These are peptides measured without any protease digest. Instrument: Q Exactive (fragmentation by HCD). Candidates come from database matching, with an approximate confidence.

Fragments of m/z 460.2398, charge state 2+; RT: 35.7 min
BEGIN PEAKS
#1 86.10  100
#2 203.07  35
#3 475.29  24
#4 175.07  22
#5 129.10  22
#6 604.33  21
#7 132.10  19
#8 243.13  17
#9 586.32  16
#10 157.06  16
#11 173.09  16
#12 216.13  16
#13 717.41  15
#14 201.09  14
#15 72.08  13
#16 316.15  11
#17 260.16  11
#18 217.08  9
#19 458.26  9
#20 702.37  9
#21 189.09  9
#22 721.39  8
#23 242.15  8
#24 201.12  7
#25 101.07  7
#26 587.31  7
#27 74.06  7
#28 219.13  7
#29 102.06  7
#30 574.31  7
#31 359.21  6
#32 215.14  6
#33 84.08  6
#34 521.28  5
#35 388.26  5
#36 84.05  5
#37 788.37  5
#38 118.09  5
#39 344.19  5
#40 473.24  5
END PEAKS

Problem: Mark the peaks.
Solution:
imm. E-H2O: 84.05
imm. K-NH3: 84.08
imm. L/I: 86.10
imm. Q: 101.07
imm. E: 102.06
y1: 132.10
a2: 175.07
int(ES-CO): 189.09
b2: 203.07
int(SK): 216.13
int(ES): 217.08
y2-H2O: 242.15
y2-NH3: 243.13
y2: 260.16
b3: 316.15
int(SKQ): 344.19
y6++: 359.21
y3: 388.26
y4-NH3: 458.26
int(ESKQ): 473.24
y4: 475.29
y5-H2O: 586.32
y5: 604.33
y6: 717.41
b7: 788.37

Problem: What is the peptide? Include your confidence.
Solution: SDLESKQL (very strong, 99%)

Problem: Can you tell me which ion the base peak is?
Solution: m/z 86.10 corresponds to imm. L/I, i.e. the immonium ion of leucine or isoleucine.